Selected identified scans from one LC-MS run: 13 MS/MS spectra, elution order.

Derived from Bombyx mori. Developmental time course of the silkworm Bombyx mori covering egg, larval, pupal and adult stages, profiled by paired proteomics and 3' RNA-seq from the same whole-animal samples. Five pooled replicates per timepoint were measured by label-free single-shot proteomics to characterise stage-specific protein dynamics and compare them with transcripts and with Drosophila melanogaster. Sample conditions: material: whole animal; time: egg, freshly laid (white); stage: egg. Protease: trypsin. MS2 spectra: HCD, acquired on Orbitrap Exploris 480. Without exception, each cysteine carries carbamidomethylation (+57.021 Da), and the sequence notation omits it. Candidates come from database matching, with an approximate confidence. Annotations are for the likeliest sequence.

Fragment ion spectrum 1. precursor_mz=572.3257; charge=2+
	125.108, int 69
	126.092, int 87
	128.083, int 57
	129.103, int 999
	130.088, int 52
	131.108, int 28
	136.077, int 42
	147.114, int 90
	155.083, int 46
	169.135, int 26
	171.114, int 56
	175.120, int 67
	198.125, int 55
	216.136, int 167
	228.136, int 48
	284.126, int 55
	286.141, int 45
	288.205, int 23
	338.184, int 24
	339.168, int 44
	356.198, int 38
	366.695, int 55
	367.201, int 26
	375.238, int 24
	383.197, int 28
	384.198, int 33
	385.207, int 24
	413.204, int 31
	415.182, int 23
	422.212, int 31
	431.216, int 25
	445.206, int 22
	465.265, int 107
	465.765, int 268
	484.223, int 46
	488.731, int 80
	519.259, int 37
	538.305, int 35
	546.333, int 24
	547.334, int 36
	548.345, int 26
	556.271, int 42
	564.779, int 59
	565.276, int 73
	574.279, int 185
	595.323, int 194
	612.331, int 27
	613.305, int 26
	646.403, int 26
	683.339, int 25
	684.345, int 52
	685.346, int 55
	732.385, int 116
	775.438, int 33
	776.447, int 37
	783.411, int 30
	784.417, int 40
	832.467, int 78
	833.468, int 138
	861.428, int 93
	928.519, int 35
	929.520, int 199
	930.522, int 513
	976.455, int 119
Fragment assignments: 129.103 y1-H2O+, 130.088 y1-NH3+, 147.114 y1+, 198.125 b2-H2O+, 216.136 b2+, 546.333 y5+, 928.519 y9+
Proposed peptide: SKPGEVTQAVK
How sure: 90%

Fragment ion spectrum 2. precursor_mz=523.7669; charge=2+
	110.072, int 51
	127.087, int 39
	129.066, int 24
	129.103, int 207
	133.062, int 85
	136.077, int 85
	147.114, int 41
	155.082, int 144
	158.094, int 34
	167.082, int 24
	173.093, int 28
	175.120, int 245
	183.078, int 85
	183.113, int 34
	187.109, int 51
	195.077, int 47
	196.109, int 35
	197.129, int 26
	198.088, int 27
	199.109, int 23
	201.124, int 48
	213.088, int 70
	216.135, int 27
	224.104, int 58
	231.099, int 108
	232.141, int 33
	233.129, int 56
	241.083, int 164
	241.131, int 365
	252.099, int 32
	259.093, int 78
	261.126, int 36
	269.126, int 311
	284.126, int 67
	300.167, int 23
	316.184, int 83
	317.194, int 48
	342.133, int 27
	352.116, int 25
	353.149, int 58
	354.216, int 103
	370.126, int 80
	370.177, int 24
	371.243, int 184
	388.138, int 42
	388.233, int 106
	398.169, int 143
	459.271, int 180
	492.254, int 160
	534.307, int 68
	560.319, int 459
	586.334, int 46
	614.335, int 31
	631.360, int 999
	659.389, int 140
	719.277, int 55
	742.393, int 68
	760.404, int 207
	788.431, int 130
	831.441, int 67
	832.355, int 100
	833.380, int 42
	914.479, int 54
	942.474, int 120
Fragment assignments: 158.094 y1-NH3+, 175.120 y1+, 231.099 a2+, 241.083 b2-H2O+, 259.093 b2+, 300.167 y3-NH3+, 317.194 y3+, 370.126 b3-H2O+, 388.138 b3+, 388.233 y4+, 459.271 y5+, 560.319 y6+, 659.389 y7+, 788.431 y8+
Proposed peptide: EEEVTAAAAR
How sure: 90%

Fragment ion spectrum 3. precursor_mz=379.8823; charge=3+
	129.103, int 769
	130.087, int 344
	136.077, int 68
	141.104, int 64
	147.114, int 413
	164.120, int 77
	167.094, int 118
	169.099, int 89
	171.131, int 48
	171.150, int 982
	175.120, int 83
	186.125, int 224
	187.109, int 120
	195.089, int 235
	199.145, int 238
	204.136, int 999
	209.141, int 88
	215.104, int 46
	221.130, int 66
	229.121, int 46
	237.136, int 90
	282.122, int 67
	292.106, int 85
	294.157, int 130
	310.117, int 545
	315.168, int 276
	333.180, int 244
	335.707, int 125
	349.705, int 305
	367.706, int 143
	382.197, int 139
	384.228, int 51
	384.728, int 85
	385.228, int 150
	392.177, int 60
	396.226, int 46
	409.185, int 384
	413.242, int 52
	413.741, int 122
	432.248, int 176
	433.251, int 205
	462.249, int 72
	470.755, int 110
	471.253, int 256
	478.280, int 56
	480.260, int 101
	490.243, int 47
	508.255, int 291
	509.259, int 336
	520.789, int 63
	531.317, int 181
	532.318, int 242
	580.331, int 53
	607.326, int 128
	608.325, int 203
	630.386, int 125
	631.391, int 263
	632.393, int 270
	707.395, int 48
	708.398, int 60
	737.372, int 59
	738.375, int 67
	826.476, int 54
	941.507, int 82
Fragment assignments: 129.103 y1-H2O+, 130.087 y1-NH3+, 147.114 y1+, 167.094 y3++, 171.150 a2+, 186.125 y2-H2O+, 187.109 y2-NH3+, 195.089 int GH, 199.145 b2+, 204.136 y2+, 209.141 int HV-CO, 215.104 int VD, 229.121 int VE, 237.136 int HV, 294.157 int GHV, 310.117 int DGH, 315.168 y3-H2O+, 333.180 y3+, 384.228 y7++, 409.185 int VDGH, 432.248 y4+, 480.260 a5+, 490.243 b5-H2O+, 508.255 b5+, 531.317 y5+, 607.326 b6+, 630.386 y6+
Proposed peptide: VVDGHVVVEGK
How sure: 99%

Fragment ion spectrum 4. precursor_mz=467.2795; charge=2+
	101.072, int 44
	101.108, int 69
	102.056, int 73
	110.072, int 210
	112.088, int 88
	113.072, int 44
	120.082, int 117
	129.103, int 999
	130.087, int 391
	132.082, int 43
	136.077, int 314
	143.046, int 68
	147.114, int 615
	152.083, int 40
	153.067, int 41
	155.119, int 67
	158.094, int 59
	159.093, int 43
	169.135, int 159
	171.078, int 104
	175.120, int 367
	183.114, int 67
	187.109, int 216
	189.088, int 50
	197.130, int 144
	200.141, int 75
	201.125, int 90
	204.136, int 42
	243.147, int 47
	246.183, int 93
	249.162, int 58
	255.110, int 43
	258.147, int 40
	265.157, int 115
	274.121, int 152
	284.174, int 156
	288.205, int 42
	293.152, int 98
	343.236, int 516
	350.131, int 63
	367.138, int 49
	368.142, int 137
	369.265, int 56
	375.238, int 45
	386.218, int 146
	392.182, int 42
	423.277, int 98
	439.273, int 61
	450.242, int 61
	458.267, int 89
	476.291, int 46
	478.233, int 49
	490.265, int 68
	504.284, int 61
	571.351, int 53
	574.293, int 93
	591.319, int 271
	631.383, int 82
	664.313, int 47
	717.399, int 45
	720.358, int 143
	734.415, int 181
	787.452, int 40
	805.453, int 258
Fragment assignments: 101.108 a1+, 129.103 y1-H2O+, 130.087 y1-NH3+, 136.077 imm. Y, 147.114 y1+, 183.114 b2-NH3+, 200.141 b2+, 246.183 y2+, 343.236 y3+, 392.182 int YID, 458.267 y4+, 476.291 b4+, 571.351 y5+, 574.293 b5-NH3+, 591.319 b5+, 734.415 y6+, 805.453 y7+
Proposed peptide: KAYIDPVK
How sure: 90%

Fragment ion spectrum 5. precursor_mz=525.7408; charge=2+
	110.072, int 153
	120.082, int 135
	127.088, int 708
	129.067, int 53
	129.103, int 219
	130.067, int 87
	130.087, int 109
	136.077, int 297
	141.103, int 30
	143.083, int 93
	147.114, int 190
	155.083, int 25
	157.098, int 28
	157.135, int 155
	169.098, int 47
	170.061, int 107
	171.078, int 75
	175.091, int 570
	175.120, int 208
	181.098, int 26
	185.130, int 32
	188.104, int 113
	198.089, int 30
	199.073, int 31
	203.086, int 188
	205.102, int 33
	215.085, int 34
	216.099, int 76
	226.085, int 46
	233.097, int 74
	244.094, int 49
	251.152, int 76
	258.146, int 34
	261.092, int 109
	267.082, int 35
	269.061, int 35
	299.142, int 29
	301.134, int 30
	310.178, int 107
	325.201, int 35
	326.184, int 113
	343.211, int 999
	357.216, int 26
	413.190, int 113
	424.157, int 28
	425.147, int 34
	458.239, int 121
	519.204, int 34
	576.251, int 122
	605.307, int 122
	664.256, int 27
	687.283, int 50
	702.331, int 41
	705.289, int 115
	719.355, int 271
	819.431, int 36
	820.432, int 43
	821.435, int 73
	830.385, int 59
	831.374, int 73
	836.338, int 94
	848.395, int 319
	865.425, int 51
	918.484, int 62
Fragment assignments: 120.082 imm. F, 141.103 int PA-CO, 169.098 int PA, 175.091 a2+, 175.120 y1+, 203.086 b2+, 216.099 int EN-CO, 226.085 int EN-H2O, 233.097 int ME-CO, 244.094 int EN, 261.092 int ME, 325.201 y3-H2O+, 326.184 y3-NH3+, 343.211 y3+, 458.239 y4+, 605.307 y5+, 702.331 y6-NH3+, 719.355 y6+, 830.385 y7-H2O+, 831.374 y7-NH3+, 848.395 y7+
Proposed peptide: AMENFDPAR
How sure: 99%

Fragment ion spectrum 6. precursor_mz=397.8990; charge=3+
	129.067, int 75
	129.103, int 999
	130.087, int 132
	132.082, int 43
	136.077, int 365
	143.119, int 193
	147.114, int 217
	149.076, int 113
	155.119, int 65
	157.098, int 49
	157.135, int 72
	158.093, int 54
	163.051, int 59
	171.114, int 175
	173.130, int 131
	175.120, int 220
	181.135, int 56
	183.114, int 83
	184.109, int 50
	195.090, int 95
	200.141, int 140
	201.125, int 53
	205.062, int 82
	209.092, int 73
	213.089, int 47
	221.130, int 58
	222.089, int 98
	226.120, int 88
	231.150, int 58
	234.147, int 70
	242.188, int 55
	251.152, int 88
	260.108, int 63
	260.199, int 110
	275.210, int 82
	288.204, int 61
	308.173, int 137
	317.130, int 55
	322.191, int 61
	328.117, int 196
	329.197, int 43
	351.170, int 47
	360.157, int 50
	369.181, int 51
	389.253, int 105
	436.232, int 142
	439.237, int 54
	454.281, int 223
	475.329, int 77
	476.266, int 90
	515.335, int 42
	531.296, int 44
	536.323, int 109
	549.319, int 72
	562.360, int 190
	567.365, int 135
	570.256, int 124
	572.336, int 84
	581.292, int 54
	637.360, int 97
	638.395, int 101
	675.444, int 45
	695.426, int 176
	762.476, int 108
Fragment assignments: 129.103 y1-H2O+, 130.087 y1-NH3+, 147.114 y1+, 260.108 b2+, 275.210 y2+, 317.130 b3+, 475.329 y4+, 562.360 y5+, 675.444 y6+, 762.476 y7+
Proposed peptide: MQGLSLSSLKK
How sure: 90%

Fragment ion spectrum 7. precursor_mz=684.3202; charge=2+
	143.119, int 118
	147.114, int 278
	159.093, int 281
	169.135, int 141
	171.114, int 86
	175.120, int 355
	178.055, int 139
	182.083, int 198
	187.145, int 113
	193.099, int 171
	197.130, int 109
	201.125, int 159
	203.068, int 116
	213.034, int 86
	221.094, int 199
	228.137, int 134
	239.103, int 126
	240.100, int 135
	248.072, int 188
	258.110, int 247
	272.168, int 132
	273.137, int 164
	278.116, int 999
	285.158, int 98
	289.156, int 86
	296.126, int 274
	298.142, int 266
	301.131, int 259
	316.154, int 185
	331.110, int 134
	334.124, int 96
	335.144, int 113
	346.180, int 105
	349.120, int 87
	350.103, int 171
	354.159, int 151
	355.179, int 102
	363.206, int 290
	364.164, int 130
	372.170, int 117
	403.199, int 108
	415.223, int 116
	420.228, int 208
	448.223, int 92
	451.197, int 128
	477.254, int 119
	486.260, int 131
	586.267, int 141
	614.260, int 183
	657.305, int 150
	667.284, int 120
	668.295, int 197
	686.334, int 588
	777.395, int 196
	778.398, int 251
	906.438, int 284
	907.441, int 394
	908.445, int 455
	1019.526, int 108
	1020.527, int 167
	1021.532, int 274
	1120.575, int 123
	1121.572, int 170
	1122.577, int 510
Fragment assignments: 159.093 imm. W, 175.120 y1+, 248.072 b2+, 331.110 b3-H2O+, 349.120 b3+, 777.395 y6+, 906.438 y7+, 1019.526 y8+, 1120.575 y9+, 1121.572 y9+ iso1
Proposed peptide: SCTIESTEWVR
How sure: 90%

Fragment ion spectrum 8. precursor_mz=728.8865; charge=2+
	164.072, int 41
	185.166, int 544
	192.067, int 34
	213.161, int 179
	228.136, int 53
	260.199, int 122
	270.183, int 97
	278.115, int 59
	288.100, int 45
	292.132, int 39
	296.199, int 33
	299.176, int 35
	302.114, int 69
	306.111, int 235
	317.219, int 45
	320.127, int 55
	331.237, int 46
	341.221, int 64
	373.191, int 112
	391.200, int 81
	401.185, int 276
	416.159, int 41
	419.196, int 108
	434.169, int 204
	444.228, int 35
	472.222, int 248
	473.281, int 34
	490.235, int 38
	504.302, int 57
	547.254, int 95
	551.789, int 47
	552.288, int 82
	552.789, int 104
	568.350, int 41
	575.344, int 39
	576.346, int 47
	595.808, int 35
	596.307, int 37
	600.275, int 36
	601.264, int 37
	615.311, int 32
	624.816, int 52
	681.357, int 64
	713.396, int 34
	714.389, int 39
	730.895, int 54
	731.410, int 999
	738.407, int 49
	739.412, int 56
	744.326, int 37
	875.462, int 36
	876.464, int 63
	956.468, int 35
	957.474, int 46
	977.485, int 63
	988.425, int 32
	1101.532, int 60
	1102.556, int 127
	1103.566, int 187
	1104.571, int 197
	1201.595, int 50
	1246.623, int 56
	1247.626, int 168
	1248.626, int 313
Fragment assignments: 185.166 a2+, 213.161 b2+, 260.199 y2+, 270.183 b3+, 317.219 y3+
Proposed peptide: VIGSPEHYAWGIK
How sure: 90%

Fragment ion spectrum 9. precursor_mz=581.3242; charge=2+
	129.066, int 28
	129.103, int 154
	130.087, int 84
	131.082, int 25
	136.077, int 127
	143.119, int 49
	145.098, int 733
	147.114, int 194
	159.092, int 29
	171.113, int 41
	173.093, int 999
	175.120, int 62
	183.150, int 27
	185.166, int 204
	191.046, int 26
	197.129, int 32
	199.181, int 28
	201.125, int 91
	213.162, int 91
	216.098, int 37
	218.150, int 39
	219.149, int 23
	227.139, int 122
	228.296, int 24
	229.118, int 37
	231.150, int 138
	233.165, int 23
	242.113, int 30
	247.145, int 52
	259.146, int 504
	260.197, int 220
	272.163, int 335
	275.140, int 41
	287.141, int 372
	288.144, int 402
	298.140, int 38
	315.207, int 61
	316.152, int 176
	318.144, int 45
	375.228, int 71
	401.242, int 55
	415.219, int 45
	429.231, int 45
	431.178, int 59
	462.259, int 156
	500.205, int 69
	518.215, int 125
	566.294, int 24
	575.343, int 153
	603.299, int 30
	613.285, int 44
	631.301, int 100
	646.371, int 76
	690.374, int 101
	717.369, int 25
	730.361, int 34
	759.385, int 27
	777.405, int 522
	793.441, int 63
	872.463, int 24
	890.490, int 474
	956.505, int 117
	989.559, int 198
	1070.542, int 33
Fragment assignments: 129.103 y1-H2O+, 130.087 y1-NH3+, 143.119 int AV-CO, 145.098 a2+, 147.114 y1+, 171.113 int AV, 173.093 b2+, 185.166 int VL-CO, 201.125 int LS, 213.162 int VL, 229.118 int DI, 260.197 y2+, 272.163 b3+, 298.140 int LSD-H2O, 316.152 int LSD, 375.228 y3+, 415.219 int VLSD, 431.178 int DISD, 462.259 y4+, 575.343 y5+, 690.374 y6+, 777.405 y7+, 890.490 y8+, 989.559 y9+
Proposed peptide: TAVLSDISDIK
How sure: 99%

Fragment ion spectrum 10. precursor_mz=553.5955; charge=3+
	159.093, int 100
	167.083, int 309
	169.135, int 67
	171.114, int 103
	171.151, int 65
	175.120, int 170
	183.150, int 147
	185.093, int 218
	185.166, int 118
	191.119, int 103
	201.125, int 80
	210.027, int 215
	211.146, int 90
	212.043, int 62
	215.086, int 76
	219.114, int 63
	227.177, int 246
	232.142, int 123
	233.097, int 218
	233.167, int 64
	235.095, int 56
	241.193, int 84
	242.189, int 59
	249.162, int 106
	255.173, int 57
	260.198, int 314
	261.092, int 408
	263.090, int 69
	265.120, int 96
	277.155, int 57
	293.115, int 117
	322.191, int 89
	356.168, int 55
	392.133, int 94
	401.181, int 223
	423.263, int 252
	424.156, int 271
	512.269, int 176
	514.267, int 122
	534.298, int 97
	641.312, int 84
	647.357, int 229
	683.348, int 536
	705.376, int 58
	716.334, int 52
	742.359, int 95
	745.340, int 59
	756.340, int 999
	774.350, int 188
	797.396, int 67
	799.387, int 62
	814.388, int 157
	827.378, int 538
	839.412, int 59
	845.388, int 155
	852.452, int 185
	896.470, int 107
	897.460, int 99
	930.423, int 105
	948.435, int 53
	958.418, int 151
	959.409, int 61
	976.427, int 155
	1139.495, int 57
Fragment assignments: 233.097 a2+, 235.095 int MM-CO, 242.189 y2-H2O+, 249.162 int YL-CO, 260.198 y2+, 261.092 b2+, 263.090 int MM, 265.120 int EY-CO, 277.155 int YL, 293.115 int EY, 356.168 b3-H2O+, 392.133 int MME, 401.181 int RED, 423.263 y3+, 424.156 int MEY, 512.269 b4-H2O+, 514.267 int LRED, 534.298 y4-H2O+, 641.312 b5-H2O+, 683.348 y5+, 756.340 b6-H2O+, 774.350 b6+, 814.388 y6+, 827.378 b7-H2O+, 845.388 b7+, 948.435 a8+, 958.418 b8-H2O+, 959.409 b8-NH3+, 976.427 b8+
Proposed peptide: EMLREDAMMEYLK
How sure: 99%

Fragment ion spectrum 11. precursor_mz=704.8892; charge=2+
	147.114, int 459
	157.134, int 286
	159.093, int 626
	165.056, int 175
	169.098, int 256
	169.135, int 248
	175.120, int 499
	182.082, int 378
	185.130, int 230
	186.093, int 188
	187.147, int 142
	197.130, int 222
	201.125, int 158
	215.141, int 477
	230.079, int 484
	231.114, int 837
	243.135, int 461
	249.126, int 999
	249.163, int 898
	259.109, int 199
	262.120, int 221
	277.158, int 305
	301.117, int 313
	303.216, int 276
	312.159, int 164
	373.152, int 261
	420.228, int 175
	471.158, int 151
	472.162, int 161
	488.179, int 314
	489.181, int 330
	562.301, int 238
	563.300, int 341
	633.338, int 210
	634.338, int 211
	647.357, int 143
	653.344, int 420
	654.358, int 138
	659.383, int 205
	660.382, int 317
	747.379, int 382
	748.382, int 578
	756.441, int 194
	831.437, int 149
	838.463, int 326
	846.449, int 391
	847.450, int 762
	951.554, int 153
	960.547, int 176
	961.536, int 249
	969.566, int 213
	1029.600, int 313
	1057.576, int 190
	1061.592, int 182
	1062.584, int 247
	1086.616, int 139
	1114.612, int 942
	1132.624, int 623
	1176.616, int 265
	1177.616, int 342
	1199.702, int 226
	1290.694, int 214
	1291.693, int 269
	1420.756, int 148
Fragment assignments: 182.082 y1+, 249.163 a2+, 277.158 b2+, 653.344 b5+, 659.383 y6+, 756.441 y7+, 847.450 b7+, 969.566 y9+, 1029.600 a9+, 1057.576 b9+, 1086.616 a10+, 1114.612 b10+, 1132.624 y10+
Proposed peptide: YLYGRPPPIGIY
How sure: 99%

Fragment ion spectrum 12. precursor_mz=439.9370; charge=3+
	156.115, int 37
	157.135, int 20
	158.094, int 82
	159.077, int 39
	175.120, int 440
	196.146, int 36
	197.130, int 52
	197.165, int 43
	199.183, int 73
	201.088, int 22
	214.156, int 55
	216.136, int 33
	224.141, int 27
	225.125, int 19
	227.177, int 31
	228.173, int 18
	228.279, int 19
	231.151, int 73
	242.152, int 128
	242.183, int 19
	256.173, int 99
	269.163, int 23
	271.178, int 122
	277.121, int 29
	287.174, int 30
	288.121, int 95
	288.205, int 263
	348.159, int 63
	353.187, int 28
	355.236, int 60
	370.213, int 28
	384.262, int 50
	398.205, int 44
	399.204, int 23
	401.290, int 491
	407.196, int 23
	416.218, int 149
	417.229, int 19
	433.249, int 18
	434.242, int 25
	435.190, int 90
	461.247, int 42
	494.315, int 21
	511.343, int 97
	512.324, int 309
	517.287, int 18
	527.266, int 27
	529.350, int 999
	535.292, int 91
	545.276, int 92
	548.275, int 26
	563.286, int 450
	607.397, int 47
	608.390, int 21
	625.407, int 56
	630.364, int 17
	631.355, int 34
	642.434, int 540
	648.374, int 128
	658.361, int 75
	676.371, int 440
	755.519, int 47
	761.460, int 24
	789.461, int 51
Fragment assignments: 158.094 y1-NH3+, 159.077 int SA, 175.120 y1+, 199.183 int LL-CO, 201.088 int AE, 214.156 int LQ-CO, 216.136 b2+, 227.177 int LL, 242.152 int LQ, 269.163 b3-H2O+, 271.178 y2-NH3+, 277.121 int EF, 287.174 b3+, 288.121 int SAE, 288.205 y2+, 348.159 int AEF, 355.236 int LLQ, 384.262 y3-NH3+, 398.205 b4-H2O+, 401.290 y3+, 416.218 b4+, 435.190 int SAEF, 511.343 y4-H2O+, 512.324 y4-NH3+, 529.350 y4+, 535.292 a5+, 545.276 b5-H2O+, 563.286 b5+, 625.407 y5-NH3+, 642.434 y5+, 648.374 a6+, 658.361 b6-H2O+, 676.371 b6+, 755.519 y6+, 761.460 a7+, 789.461 b7+
Proposed peptide: KSAEFLLQLLR
How sure: 99%

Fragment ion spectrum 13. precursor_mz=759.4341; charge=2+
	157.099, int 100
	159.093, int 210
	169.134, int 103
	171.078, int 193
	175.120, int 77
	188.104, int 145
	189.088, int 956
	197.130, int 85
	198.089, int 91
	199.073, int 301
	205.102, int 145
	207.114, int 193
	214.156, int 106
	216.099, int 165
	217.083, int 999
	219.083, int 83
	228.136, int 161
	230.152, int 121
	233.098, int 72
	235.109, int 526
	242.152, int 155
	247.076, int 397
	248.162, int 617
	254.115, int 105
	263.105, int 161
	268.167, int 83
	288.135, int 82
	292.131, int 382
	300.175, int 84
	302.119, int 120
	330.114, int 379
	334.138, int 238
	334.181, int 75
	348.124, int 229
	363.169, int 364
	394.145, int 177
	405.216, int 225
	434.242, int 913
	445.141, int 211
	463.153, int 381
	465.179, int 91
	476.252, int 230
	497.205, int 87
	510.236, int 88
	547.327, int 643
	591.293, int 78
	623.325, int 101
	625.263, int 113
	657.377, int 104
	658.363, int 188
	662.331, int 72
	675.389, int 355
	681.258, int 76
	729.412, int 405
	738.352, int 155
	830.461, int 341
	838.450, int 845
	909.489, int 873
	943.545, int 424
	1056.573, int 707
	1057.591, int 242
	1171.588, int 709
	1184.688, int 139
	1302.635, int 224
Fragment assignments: 175.120 y1+, 207.114 a2+, 235.109 b2+, 334.181 b3+, 729.412 y7+, 830.461 y8+, 943.545 y9+, 1184.688 y11+
Proposed peptide: YAVQLLTPAMLAAR
How sure: 90%
Another precursor seems to contribute: NTMDFAYQLWTK, 2+, precursor 759.36. Ions: 216.099 b2+, 248.162 y2+, 434.242 y3+, 547.327 y4+, 675.389 y5+, 838.450 y6+, 909.489 y7+, 1171.588 y9+, 1302.635 y10+